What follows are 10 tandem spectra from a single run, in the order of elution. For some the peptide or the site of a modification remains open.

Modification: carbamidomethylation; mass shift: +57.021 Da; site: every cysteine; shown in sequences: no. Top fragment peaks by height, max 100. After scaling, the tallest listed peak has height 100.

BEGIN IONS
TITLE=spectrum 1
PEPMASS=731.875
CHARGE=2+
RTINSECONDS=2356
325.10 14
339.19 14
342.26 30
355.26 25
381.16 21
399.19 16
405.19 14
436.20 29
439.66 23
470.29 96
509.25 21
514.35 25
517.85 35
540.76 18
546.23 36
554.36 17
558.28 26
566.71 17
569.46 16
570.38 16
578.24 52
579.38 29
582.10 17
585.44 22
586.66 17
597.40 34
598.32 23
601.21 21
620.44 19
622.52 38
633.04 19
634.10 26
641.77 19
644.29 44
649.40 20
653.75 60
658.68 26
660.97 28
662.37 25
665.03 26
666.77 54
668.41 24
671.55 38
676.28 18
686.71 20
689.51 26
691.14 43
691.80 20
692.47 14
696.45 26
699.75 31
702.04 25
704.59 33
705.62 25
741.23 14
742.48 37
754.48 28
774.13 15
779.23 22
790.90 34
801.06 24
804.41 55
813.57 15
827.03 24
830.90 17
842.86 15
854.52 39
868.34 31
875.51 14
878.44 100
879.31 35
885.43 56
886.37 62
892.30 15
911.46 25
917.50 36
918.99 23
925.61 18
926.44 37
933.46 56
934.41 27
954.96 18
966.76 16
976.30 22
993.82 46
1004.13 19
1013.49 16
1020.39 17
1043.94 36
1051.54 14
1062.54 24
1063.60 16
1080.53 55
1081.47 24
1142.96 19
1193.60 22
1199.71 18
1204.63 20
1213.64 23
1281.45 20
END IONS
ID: K[+27.9949]IISDYHQQFR - 70%; alternatively [+27.9949]-KIISDYHQQFR - 20%
Same sequence; the site is what is uncertain.
Assigned peaks (top candidate):
a3 355.26
b4 470.29
y8^2 540.76
y4 578.24
y9^2 597.40
y10^2 653.75
y6 878.44
y6 13C 879.31
b7 885.43
b8 1013.49
y8 1080.53
y8 13C 1081.47
y9 1193.60

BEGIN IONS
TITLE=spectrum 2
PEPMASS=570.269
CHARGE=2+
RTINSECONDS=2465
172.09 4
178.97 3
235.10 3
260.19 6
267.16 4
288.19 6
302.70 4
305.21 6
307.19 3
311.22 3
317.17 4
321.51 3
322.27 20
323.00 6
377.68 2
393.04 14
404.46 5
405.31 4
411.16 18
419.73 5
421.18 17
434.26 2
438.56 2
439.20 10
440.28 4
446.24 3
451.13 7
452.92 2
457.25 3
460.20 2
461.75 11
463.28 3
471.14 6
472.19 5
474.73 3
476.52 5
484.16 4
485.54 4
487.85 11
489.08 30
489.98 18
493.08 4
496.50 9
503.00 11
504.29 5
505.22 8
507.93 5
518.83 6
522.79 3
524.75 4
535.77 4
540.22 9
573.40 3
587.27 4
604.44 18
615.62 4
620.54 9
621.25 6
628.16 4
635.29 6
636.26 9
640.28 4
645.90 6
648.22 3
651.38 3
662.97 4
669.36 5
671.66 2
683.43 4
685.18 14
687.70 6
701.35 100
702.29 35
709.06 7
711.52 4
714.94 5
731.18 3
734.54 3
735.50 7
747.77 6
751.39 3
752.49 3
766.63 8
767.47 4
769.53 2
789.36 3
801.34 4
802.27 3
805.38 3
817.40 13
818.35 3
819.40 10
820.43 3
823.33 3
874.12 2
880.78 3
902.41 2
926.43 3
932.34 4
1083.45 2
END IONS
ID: [+27.9949]-WSHPPSCIK - 90%
Assigned peaks:
y2 260.19
a3 411.16
b3-18 421.18
b3 439.20
b3 13C 440.28
y5 604.44
y6-18 683.43
y6 701.35
y6 13C 702.29

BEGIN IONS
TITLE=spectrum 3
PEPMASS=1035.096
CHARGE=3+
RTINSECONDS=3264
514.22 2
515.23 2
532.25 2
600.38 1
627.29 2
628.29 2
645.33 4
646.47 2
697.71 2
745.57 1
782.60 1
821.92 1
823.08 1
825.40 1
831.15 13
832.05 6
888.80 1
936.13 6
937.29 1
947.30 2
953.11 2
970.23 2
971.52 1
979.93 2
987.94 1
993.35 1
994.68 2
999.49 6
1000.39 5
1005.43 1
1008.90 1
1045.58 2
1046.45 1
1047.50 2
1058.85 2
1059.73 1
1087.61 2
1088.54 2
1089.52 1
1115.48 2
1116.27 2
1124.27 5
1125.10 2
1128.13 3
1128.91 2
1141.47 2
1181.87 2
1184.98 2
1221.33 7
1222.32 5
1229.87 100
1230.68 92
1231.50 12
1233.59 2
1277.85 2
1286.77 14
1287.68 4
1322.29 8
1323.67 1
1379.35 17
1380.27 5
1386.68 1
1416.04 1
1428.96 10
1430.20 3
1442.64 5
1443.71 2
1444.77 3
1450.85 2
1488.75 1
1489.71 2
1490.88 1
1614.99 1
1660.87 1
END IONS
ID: SCVNAIPDQCSPLPCN[+0.9840]EDGYMSCKDGK - 70%; alternatively SCVNAIPDQ[+0.9840]CSPLPCNEDGYMSCKDGK - 10%
Same sequence; the site is what is uncertain.
Assigned peaks (top candidate):
b5 532.25
b6-18 627.29
b6-17 628.29
b6 645.33
b6 13C 646.47
y14^2 831.15
y19^2 1124.27
y21^2 1229.87
y22^2 1286.77
y23^2 1322.29
y24^2 1379.35
y25^2 1428.96
b13 1442.64
b13 13C 1443.71
b25^2 1450.85

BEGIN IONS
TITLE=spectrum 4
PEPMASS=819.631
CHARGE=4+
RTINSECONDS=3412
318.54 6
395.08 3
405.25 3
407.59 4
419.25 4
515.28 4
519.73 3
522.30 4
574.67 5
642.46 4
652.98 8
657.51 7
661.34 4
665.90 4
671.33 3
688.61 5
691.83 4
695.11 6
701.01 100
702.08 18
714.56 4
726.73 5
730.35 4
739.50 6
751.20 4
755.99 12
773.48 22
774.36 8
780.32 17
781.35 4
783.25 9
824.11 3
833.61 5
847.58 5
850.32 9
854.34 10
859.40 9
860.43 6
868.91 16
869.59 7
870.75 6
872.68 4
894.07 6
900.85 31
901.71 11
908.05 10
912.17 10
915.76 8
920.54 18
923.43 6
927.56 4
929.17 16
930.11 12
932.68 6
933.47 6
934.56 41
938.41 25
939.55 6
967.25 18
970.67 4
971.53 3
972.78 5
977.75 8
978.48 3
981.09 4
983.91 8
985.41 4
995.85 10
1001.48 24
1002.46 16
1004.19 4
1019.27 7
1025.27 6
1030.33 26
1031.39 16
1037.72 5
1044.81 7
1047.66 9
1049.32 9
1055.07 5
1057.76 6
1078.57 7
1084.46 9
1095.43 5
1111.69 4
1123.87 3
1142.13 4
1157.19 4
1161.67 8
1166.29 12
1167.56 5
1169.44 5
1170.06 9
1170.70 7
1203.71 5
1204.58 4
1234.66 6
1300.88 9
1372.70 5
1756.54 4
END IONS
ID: WSAETPHKPQFTFTSEPHAQLEENFCR isolated at M+1 - 85%
Assigned peaks:
y11^2 701.01
y19^3 780.32
y14-18^2 850.32
y6 854.34
y14^2 859.40
y22^3 900.85
y15^2 932.68
y23^3 934.56
b16^2 938.41
y7 967.25
y26^3 1030.33
b18^2 1055.07
y8 1095.43
y9 1166.29
y19^2 1169.44

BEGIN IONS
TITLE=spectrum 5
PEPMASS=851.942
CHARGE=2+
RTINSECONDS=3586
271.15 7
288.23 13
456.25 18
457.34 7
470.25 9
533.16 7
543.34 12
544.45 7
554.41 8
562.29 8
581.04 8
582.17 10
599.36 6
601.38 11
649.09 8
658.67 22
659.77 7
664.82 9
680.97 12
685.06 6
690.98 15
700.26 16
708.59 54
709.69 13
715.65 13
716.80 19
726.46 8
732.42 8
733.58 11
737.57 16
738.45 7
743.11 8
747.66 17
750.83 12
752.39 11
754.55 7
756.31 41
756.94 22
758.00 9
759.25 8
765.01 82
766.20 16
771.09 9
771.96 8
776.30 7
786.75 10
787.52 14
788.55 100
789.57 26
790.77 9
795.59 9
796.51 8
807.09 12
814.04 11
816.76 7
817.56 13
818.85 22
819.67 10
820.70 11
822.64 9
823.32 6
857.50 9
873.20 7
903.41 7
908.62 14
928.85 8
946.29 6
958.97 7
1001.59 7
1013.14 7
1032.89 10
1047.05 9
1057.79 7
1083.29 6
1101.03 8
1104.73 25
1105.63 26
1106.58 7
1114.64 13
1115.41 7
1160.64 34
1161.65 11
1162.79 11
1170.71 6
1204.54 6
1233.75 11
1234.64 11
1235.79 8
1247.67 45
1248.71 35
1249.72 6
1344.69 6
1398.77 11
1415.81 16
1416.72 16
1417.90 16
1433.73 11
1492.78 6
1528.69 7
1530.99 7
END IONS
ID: unknown

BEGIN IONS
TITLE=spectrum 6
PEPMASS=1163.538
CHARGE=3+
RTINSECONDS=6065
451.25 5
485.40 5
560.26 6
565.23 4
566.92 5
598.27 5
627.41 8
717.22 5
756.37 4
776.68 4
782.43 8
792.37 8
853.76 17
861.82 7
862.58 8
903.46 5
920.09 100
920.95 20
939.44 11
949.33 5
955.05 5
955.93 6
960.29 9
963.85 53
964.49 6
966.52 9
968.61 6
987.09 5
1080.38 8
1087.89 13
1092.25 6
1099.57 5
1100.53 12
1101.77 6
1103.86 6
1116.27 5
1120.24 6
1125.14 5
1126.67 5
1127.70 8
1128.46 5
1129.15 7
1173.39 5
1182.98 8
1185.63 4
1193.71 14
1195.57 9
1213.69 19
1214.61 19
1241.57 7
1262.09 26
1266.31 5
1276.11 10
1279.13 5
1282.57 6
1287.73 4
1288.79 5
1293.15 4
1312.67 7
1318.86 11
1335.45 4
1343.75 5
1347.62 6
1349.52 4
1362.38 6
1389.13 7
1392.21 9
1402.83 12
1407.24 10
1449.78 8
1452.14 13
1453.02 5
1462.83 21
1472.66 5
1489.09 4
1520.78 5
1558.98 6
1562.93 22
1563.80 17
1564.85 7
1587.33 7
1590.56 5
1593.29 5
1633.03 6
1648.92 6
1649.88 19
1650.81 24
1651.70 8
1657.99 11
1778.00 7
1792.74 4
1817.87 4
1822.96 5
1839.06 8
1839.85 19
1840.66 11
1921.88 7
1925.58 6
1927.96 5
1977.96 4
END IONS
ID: NIWRDPALCCYLSPGDEQ[+0.9840]VNCFNINYLR - 55%; alternatively NIWRDPALCCYLSPGDEQVN[+0.9840]CFNINYLR - 30%
Same sequence; the site is what is uncertain.
Assigned peaks (top candidate):
y3 451.25
b6 782.43
y6 792.37
b7 853.76
y15^2 920.09
y7 939.44
b16^2 960.29
y16^2 963.85
b8 966.52
y26^3 1087.89
y8 1099.57
b9 1126.67
b20^2 or y9-18 1195.57
y9 1213.69
y20^2 1262.09
y10 1312.67
y21^2 1318.86
y23^2 1402.83
b11 1449.78
b24^2 1462.83
b12 1562.93
b12 13C 1563.80
b13 1649.88
b13 13C 1650.81
b27^2 1657.99
y15 1839.85
y15 13C 1840.66

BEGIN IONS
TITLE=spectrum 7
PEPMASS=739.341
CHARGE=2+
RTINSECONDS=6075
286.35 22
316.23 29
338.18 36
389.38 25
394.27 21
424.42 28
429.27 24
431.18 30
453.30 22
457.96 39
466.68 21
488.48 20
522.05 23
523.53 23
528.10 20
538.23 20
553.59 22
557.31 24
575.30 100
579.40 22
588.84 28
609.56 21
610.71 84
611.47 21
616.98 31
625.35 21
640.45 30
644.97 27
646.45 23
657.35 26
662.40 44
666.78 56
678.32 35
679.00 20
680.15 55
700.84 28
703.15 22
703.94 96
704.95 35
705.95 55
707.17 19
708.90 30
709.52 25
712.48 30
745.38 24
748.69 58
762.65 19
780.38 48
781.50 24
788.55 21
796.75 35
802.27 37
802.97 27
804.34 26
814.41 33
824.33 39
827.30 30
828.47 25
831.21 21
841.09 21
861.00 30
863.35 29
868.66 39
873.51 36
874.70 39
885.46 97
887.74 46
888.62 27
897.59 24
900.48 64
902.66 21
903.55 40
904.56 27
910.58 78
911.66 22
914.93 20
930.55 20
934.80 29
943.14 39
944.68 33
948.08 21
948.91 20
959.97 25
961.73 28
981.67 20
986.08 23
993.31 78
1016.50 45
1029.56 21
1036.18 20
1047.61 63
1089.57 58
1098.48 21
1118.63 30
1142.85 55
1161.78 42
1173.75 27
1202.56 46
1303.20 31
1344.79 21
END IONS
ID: no confident match

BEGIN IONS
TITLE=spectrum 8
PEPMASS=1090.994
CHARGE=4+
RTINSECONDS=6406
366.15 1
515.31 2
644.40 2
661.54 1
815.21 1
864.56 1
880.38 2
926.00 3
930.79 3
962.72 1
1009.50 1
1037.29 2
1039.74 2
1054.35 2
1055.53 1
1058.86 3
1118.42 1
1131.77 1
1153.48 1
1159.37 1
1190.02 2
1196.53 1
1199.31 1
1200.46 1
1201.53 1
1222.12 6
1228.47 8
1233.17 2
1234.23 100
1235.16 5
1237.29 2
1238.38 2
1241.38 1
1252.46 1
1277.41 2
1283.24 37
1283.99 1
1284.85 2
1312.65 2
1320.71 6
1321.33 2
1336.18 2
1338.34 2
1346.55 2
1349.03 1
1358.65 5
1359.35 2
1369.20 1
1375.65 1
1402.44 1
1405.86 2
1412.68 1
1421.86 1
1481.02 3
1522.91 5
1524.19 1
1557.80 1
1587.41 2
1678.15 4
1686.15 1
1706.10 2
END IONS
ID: GHVRESEMCTEGLLAPVGACEGDYGGPLACFTHN[-17.0265]CWVLK - 25%
Assigned peaks:
b23^2 1228.47
y24^2 1346.55
b38^3 1405.86

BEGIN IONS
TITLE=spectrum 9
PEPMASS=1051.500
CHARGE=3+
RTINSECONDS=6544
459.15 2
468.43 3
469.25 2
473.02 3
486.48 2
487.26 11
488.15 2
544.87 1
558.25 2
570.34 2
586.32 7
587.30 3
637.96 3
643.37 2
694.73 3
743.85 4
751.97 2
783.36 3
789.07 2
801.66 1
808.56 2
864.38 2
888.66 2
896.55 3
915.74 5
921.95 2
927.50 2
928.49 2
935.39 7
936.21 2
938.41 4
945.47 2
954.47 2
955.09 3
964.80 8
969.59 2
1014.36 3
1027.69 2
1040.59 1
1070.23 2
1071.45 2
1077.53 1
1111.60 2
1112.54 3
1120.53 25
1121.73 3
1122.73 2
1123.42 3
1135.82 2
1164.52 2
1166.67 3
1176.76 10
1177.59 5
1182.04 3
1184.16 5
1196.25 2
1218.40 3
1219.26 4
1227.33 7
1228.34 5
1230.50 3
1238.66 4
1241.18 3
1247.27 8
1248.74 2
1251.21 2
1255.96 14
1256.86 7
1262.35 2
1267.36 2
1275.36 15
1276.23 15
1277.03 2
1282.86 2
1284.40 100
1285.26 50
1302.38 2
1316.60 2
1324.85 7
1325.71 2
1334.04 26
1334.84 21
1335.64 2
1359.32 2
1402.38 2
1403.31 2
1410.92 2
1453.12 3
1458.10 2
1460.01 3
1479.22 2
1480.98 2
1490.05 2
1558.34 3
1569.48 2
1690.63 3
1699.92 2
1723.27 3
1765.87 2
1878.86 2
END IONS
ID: [+27.9949]-FSSHVGGTLGQFYQEVLWGSPAASDDGRR - 75%; alternatively FSS[+27.9949]HVGGTLGQFYQEVLWGSPAASDDGRR - 10%; alternatively FS[+27.9949]SHVGGTLGQFYQEVLWGSPAASDDGRR - 5%
Same sequence; the site is what is uncertain.
Assigned peaks (top candidate):
b4 487.26
b4 13C 488.15
b5 586.32
b5 13C 587.30
y12^2 637.96
y14^2 743.85
b8-18 783.36
y9-17 927.50
y9-17 13C 928.49
y20^2 1120.53
y21^2 1176.76
y22^2 1227.33
y23^2 1255.96
y24-18^2 1275.36
y24^2 1284.40
y25^2 1334.04
y26^2 1402.38
b16 1765.87
b17 1878.86

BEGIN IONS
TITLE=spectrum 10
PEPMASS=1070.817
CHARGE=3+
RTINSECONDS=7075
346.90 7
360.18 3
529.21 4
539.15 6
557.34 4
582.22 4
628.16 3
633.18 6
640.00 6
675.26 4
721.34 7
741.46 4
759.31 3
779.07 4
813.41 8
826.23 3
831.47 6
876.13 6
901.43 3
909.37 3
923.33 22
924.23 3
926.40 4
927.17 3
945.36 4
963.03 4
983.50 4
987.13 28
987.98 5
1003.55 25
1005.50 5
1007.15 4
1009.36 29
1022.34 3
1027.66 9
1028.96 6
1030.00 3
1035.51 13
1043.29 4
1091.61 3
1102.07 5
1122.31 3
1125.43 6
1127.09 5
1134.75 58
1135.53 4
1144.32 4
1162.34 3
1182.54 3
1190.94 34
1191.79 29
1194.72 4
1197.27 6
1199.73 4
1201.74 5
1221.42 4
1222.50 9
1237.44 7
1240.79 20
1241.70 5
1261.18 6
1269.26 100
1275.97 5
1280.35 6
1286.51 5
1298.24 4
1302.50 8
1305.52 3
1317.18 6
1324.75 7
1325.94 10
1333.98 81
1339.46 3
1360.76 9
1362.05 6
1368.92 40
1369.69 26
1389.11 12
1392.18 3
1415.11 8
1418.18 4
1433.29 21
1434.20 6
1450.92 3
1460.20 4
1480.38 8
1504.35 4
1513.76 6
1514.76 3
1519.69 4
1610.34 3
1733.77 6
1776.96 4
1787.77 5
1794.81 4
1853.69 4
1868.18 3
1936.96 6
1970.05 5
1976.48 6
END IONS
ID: GECQAEGVLFFQGDREWFW[+31.9898]DLATGTMK - 25%; alternatively GECQAEGVLFFQGDREW[+31.9898]FWDLATGTMK - 5%
Same sequence; the site is what is uncertain.
Assigned peaks (top candidate):
b5-17 529.21
b6 675.26
y7 721.34
b8-18 813.41
b8 831.47
y15^2 923.33
b9-18 926.40
y16^2 987.13
b17^2 1005.50
b10 1091.61
y19^2 1190.94
y10 1201.74
y23^2 1368.92
y14 1787.77

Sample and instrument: The sample was prepared from Homo sapiens. Plasma proteomics of human participants challenged with wild-type toxigenic or toxin-negative Salmonella Typhi, compared with uninfected baseline samples. The study asks which host proteins are released in response to typhoid toxin during bacteraemia. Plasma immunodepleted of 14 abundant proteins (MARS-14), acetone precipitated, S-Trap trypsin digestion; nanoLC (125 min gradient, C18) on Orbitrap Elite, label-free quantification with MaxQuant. Recorded for this sample: material: blood plasma, immunodepleted of 14 abundant proteins. The digesting enzyme was trypsin. Instrument: LTQ Orbitrap Elite; fragmentation: CID. MS2 resolution: low (0.5 m/z tolerance).